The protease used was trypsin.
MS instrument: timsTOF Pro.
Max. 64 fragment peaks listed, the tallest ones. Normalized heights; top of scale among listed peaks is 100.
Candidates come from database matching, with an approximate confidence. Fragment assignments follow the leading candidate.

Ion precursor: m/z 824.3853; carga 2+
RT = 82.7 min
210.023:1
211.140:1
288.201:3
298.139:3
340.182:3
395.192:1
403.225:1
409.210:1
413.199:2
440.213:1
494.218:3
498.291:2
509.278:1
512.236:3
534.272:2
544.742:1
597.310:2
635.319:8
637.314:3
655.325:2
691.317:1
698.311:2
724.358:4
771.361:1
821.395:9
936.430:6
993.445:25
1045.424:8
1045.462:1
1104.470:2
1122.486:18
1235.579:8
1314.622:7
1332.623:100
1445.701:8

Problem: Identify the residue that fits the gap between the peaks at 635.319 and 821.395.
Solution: The residue mass of tryptophan (W) is 186.079, which matches the gap of 186.076.

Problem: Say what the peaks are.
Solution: 288.201 = y2 | 403.225 = y3 | 534.272 = y4 | 635.319 = y5 | 821.395 = y6 | 936.430 = y7 | 993.445 = y8 | 1122.486 = y9 | 1235.579 = y10 | 1332.623 = y11 | 1445.701 = y12 | 413.199 = b4 | 655.325 = b6 | 1104.470 = y9-18 | 1314.622 = y11-18 | 298.139 = b3-18 | 395.192 = b4-18 | 637.314 = b6-18 | 512.236 = internal PLEGD | 698.311 = internal PLEGDW

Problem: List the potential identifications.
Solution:
#1 DSLPLEGDWTMDIR (almost certain)